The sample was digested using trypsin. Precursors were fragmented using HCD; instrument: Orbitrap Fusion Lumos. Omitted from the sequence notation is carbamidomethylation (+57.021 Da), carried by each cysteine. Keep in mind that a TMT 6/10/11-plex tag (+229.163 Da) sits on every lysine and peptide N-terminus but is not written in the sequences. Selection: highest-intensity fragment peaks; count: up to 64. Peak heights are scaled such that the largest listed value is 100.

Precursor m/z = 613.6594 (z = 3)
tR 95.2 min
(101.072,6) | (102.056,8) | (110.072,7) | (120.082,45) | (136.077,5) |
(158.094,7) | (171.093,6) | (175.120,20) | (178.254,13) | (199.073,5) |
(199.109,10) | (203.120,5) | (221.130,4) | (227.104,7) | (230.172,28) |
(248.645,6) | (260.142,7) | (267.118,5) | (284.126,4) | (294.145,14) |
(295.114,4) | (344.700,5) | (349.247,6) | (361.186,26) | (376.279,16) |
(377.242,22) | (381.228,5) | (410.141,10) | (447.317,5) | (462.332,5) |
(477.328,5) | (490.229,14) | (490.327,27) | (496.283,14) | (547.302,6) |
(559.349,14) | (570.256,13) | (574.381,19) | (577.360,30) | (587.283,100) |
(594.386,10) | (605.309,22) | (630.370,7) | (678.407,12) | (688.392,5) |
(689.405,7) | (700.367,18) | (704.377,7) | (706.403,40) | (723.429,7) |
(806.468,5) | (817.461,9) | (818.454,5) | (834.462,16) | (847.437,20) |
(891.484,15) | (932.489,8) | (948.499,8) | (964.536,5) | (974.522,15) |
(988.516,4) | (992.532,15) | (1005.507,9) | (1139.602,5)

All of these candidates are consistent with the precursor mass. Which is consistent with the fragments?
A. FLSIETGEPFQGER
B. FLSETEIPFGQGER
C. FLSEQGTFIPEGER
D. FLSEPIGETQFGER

FLSEQGTFIPEGER (C).

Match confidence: very high, 99%
Assigned peaks:
y1	175.120
y3	361.186
y4	490.229
y5	587.283
y5++	294.145
y6	700.367
y7	847.437
y9	1005.507
b1	377.242
b2	490.327
b3	577.360
b4	706.403
b5	834.462
b6	891.484
b7	992.532
b8	1139.602
y1-NH3	158.094
y5-NH3	570.256
b3-H2O	559.349
b4-H2O	688.392
b7-H2O	974.522
a1	349.247
a2	462.332
a4	678.407
a5	806.468
a7	964.536
internal PE-CO	199.109
internal PE	227.104
internal PEG	284.126
imm. Q	101.072
imm. E	102.056
imm. F	120.082
cleaved tag	230.172